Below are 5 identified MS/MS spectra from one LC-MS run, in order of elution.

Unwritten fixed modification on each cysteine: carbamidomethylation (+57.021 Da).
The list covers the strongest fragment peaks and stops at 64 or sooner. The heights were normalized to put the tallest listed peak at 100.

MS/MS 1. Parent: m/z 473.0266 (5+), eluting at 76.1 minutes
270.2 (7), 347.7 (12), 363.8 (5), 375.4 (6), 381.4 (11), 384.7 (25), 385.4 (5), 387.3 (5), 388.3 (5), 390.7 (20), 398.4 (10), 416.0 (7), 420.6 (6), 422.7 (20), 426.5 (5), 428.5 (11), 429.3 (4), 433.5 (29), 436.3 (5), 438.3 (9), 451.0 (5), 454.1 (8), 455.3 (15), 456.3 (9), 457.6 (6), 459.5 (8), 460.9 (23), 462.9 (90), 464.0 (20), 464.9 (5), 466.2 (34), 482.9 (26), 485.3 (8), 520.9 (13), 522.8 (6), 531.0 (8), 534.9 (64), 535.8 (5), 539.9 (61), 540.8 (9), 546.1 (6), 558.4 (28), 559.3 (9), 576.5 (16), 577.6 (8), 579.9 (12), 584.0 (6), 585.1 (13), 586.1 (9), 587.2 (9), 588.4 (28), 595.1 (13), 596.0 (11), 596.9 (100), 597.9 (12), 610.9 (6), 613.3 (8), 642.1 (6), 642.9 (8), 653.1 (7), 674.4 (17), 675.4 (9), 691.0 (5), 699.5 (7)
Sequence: THMQDLKDVTNNVHYENFR
Chance of being right: 90%
Chemical formula: C101H153N31O33S
Precursor error: -0.1 ppm
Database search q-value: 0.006
Identified fragments:
270.2 7 ?
347.7 12 ?
363.8 5 ?
375.4 6 ?
381.4 11 ?
384.7 25 ?
385.4 5 ?
387.3 5 ?
388.3 5 ?
390.7 20 ?
398.4 10 ?
416.0 7 ?
420.6 6 ?
422.7 20 ?
426.5 5 ?
428.5 11 ?
429.3 4 ?
433.5 29 ?
436.3 5 y3
438.3 9 ?
451.0 5 ?
454.1 8 ?
455.3 15 ?
456.3 9 ?
457.6 6 ?
459.5 8 ?
460.9 23 ?
462.9 90 ?
464.0 20 ?
464.9 5 ?
466.2 34 ?
482.9 26 y7++
485.3 8 ?
520.9 13 ?
522.8 6 ?
531.0 8 ?
534.9 64 b9++
535.8 5 ?
539.9 61 y8++
540.8 9 ?
546.1 6 ?
558.4 28 ?
559.3 9 ?
576.5 16 ?
577.6 8 ?
579.9 12 ?
584.0 6 ?
585.1 13 ?
586.1 9 ?
587.2 9 ?
588.4 28 ?
595.1 13 ?
596.0 11 ?
596.9 100 y9++
597.9 12 ?
610.9 6 ?
613.3 8 b5
642.1 6 ?
642.9 8 ?
653.1 7 ?
674.4 17 ?
675.4 9 ?
691.0 5 ?
699.5 7 b12++

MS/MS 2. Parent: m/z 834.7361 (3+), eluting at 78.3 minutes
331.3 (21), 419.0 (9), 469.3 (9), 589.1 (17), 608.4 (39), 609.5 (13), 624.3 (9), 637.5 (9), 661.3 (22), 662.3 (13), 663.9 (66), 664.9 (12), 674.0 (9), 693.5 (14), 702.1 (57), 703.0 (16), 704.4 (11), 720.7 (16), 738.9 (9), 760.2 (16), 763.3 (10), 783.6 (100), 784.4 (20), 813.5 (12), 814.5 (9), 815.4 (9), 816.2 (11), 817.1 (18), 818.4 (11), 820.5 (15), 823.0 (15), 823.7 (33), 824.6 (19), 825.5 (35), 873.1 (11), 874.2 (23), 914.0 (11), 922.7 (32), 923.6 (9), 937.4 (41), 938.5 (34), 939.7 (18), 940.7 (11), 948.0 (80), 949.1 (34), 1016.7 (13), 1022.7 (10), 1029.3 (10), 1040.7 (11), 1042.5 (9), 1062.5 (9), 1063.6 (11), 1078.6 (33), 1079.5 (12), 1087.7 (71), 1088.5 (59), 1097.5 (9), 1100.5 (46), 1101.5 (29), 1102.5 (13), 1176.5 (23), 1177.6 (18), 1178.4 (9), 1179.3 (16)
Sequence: GKWVHPEIDNPEYTPDSNLYK
Chance of being right: 99%
Chemical formula: C114H164N28O36
Precursor error: +0.1 ppm
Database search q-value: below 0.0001
Identified fragments:
331.3 21 ?
419.0 9 ?
469.3 9 y8++
589.1 17 b10++
608.4 39 b5
609.5 13 b5 13C
624.3 9 y5
637.5 9 b11++
661.3 22 ?
662.3 13 ?
663.9 66 y11++
664.9 12 ?
674.0 9 ?
693.5 14 ?
702.1 57 b12++
703.0 16 ?
704.4 11 ?
720.7 16 y12++
738.9 9 ?
760.2 16 ?
763.3 10 ?
783.6 100 b13++
784.4 20 ?
813.5 12 ?
814.5 9 ?
815.4 9 ?
816.2 11 ?
817.1 18 ?
818.4 11 y7-H2O
820.5 15 ?
823.0 15 ?
823.7 33 ?
824.6 19 ?
825.5 35 ?
873.1 11 ?
874.2 23 ?
914.0 11 ?
922.7 32 ?
923.6 9 ?
937.4 41 y8
938.5 34 ?
939.7 18 ?
940.7 11 ?
948.0 80 y16++
949.1 34 ?
1016.7 13 y17++
1022.7 10 ?
1029.3 10 ?
1040.7 11 b18++
1042.5 9 ?
1062.5 9 b9
1063.6 11 ?
1078.6 33 ?
1079.5 12 ?
1087.7 71 ?
1088.5 59 ?
1097.5 9 ?
1100.5 46 y9
1101.5 29 y9 13C
1102.5 13 ?
1176.5 23 b10
1177.6 18 b10 13C
1178.4 9 ?
1179.3 16 ?

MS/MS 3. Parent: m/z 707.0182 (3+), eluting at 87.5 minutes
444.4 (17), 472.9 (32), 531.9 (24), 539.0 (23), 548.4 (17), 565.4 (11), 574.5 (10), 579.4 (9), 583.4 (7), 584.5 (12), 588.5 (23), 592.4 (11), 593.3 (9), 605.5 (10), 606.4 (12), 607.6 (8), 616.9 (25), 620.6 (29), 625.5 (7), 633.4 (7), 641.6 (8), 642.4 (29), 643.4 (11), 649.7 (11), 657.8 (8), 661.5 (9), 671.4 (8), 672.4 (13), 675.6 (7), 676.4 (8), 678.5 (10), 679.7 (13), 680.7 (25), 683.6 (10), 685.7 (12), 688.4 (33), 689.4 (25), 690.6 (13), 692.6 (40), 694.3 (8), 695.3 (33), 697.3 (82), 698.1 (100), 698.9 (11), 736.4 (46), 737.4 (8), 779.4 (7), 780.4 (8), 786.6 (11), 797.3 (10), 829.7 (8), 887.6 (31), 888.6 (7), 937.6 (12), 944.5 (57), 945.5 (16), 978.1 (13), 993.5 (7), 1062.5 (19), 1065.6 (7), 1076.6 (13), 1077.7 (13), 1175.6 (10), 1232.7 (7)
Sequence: QM(ox)VTM(ox)IPGDGIGPEISQSVK
Chance of being right: 90%
Chemical formula: C89H151N23O32S2
Precursor error: -0.4 ppm
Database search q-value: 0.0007
Identified fragments:
444.4 17 ?
472.9 32 y9++
531.9 24 b10++
539.0 23 ?
548.4 17 y5
565.4 11 ?
574.5 10 ?
579.4 9 b11-H2O++
583.4 7 ?
584.5 12 ?
588.5 23 b11++
592.4 11 ?
593.3 9 ?
605.5 10 ?
606.4 12 ?
607.6 8 ?
616.9 25 b12++
620.6 29 ?
625.5 7 ?
633.4 7 ?
641.6 8 ?
642.4 29 ?
643.4 11 ?
649.7 11 ?
657.8 8 ?
661.5 9 y6
671.4 8 ?
672.4 13 ?
675.6 7 ?
676.4 8 ?
678.5 10 ?
679.7 13 ?
680.7 25 ?
683.6 10 ?
685.7 12 ?
688.4 33 ?
689.4 25 ?
690.6 13 ?
692.6 40 y14++
694.3 8 ?
695.3 33 ?
697.3 82 ?
698.1 100 ?
698.9 11 ?
736.4 46 b6
737.4 8 b6 13C
779.4 7 ?
780.4 8 ?
786.6 11 b15++
797.3 10 ?
829.7 8 ?
887.6 31 y8
888.6 7 y8 13C
937.6 12 b18++
944.5 57 y9
945.5 16 y9 13C
978.1 13 b19-H2O++
993.5 7 ?
1062.5 19 b10
1065.6 7 ?
1076.6 13 ?
1077.7 13 ?
1175.6 10 b11
1232.7 7 b12

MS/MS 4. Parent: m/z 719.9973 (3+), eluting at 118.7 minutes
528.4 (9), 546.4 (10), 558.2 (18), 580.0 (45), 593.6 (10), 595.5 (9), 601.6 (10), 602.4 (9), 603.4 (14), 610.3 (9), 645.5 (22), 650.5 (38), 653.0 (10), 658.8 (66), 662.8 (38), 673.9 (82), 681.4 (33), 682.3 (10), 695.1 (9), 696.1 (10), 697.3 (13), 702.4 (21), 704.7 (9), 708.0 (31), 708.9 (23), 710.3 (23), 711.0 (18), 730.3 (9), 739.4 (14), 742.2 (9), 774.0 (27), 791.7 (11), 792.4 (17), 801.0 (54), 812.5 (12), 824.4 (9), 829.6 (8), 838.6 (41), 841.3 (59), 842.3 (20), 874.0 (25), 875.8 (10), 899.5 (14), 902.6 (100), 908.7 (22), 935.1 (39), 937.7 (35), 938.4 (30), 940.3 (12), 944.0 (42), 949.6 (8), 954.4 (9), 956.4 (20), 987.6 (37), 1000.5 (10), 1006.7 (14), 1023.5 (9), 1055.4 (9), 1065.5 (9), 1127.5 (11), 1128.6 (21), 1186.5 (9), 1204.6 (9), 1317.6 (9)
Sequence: DGVASQPDSVFTICGDTFNK
Chance of being right: 90%
Chemical formula: C92H140N24O34S
Precursor error: +0.8 ppm
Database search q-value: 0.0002
Identified fragments:
528.4 9 y9++
546.4 10 ?
558.2 18 b6
580.0 45 ?
593.6 10 ?
595.5 9 ?
601.6 10 y10++
602.4 9 ?
603.4 14 ?
610.3 9 ?
645.5 22 ?
650.5 38 b13-H2O++
653.0 10 ?
658.8 66 ?
662.8 38 ?
673.9 82 ?
681.4 33 y6
682.3 10 y6 13C
695.1 9 y12++
696.1 10 ?
697.3 13 ?
702.4 21 ?
704.7 9 ?
708.0 31 ?
708.9 23 ?
710.3 23 ?
711.0 18 ?
730.3 9 ?
739.4 14 b14++
742.2 9 ?
774.0 27 ?
791.7 11 ?
792.4 17 ?
801.0 54 y14++
812.5 12 ?
824.4 9 ?
829.6 8 ?
838.6 41 ?
841.3 59 y7
842.3 20 y7 13C
874.0 25 ?
875.8 10 b17++
899.5 14 ?
902.6 100 ?
908.7 22 y16++
935.1 39 ?
937.7 35 ?
938.4 30 ?
940.3 12 ?
944.0 42 y17++
949.6 8 b18++
954.4 9 y8
956.4 20 b10
987.6 37 ?
1000.5 10 ?
1006.7 14 b19++
1023.5 9 ?
1055.4 9 y9
1065.5 9 ?
1127.5 11 ?
1128.6 21 ?
1186.5 9 ?
1204.6 9 b12
1317.6 9 b13

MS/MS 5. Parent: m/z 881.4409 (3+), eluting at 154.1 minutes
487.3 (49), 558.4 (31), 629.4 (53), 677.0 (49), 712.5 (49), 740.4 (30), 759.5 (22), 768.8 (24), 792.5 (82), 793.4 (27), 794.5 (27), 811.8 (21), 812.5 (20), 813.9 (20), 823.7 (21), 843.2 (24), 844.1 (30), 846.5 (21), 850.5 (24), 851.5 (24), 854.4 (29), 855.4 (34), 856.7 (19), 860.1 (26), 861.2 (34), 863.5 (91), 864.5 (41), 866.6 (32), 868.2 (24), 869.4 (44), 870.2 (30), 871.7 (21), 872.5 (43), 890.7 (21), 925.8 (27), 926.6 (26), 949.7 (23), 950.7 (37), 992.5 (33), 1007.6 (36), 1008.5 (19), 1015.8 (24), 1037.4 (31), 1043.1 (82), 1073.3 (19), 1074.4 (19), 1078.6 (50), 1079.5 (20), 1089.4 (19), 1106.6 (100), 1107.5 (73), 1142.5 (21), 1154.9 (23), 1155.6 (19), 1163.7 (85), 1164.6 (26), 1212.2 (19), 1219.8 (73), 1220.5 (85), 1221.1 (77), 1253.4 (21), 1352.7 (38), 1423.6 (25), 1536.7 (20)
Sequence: GEFYNEASNLQVAINEAYAAGLIGK
Chance of being right: 99%
Chemical formula: C118H180N30O39
Precursor error: -0.6 ppm
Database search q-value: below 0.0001
Identified fragments:
487.3 49 y5
558.4 31 y6
629.4 53 y7
677.0 49 b12++
712.5 49 b13++
740.4 30 b6
759.5 22 y15++
768.8 24 b14++
792.5 82 y8
793.4 27 y8 13C
794.5 27 ?
811.8 21 ?
812.5 20 ?
813.9 20 ?
823.7 21 ?
843.2 24 ?
844.1 30 ?
846.5 21 y9-NH3
850.5 24 ?
851.5 24 ?
854.4 29 ?
855.4 34 ?
856.7 19 ?
860.1 26 ?
861.2 34 ?
863.5 91 y9
864.5 41 y9 13C
866.6 32 ?
868.2 24 ?
869.4 44 ?
870.2 30 ?
871.7 21 ?
872.5 43 ?
890.7 21 b16++
925.8 27 b17++
926.6 26 ?
949.7 23 ?
950.7 37 ?
992.5 33 y10
1007.6 36 b18++
1008.5 19 ?
1015.8 24 ?
1037.4 31 ?
1043.1 82 b19++
1073.3 19 ?
1074.4 19 ?
1078.6 50 b20++
1079.5 20 ?
1089.4 19 ?
1106.6 100 y11
1107.5 73 y11 13C
1142.5 21 ?
1154.9 23 ?
1155.6 19 ?
1163.7 85 b22++
1164.6 26 ?
1212.2 19 ?
1219.8 73 ?
1220.5 85 b23++
1221.1 77 ?
1253.4 21 b11
1352.7 38 b12
1423.6 25 b13
1536.7 20 b14

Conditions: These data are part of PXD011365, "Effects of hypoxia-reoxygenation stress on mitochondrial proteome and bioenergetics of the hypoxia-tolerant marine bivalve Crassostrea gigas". The specimen is from Magallana gigas. Proteolysis: trypsin. The method of fragmentation was CID. Low-resolution MS/MS; allow 0.5 m/z on fragment masses.